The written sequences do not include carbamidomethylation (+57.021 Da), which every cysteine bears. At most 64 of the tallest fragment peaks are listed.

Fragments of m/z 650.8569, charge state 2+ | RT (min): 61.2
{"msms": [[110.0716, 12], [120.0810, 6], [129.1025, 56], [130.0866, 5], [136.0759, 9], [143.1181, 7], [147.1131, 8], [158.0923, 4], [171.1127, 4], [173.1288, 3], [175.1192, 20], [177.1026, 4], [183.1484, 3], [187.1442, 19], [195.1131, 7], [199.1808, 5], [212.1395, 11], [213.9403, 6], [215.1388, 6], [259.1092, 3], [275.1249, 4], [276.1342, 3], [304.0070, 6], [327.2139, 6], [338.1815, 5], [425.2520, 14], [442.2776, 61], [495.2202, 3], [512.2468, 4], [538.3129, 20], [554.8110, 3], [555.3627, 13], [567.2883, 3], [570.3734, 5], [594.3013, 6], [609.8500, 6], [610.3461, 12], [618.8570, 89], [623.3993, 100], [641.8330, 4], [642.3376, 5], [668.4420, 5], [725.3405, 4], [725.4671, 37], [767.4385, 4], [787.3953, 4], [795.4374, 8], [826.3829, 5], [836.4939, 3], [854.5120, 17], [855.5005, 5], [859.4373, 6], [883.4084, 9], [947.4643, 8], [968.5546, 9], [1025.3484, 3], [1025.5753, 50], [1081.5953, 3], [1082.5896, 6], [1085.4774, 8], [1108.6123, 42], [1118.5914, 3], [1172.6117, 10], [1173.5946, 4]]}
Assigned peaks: {"618.8570": "prec-64^2+", "442.2776": "y4", "1025.5753": "y10", "1108.6123": "y11-64", "725.4671": "y7", "175.1192": "y1", "854.5120": "y8", "425.2520": "y4-17", "555.3627": "y5", "212.1395": "b2-64", "1172.6117": "y11", "968.5546": "y9", "795.4374": "b8-64", "327.2139": "y3-18", "859.4373": "b8", "668.4420": "y6", "642.3376": "prec-17^2+", "512.2468": "b5-64", "158.0923": "y1-17", "836.4939": "y8-18", "259.1092": "b2-17"}
Shortlist:
1. KM(ox)GNEGLIPGLR 0.99
Molecular formula: C55H97N17O17S
Calculated mass: 1299.6969 Da
Precursor mass error: +1.8 ppm
Intensity explained: 51%
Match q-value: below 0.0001
Source protein: Small ribosomal subunit protein uS14 (rpsZ, A0AAI8MM92)
Species: Helicobacter cinaedi
Order not fixed by the main ion series: P9-L11

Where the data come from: The material is from Helicobacter cinaedi CCUG 18818 = ATCC BAA-847. Proteome of Helicobacter cinaedi strain BAA-847 was profiled under standard culture conditions and after 24 h infection of M1-type macrophages derived from donor blood, to find proteins linked to pathogenicity and foam cell formation. Conditions of this sample: strain: ATCC BAA-847. For digestion, trypsin was used. The instrument used was Q Exactive HF.